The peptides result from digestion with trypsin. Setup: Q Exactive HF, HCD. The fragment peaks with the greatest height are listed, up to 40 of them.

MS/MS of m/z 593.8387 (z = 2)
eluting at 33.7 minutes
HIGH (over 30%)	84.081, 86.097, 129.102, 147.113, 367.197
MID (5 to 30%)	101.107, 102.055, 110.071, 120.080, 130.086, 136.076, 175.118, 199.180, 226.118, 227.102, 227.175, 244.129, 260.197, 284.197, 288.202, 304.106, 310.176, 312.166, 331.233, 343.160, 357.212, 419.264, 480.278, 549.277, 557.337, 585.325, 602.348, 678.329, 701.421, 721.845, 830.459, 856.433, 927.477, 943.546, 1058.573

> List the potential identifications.
KDIEVAAEALK
Reliability: high, 99%

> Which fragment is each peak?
{"imm K-NH3": 84.081, "imm L/I": 86.097, "a1": 101.107, "imm E": 102.055, "y1-H2O": 129.102, "y1-NH3": 130.086, "y1": 147.113, "b2-H2O": 226.118, "b2-NH3": 227.102, "b2": 244.129, "y2": 260.197, "y3": 331.233, "internal-AAEA": 343.160, "b3": 357.212, "b5": 585.325, "y6": 602.348, "y7": 701.421, "y8": 830.459, "b8": 856.433, "b9": 927.477, "y9": 943.546, "y10": 1058.573}

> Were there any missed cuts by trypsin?
1 (after K1).

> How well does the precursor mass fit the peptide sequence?
The theoretical value, m/z 593.8375, yields a relative error of +2.0 ppm.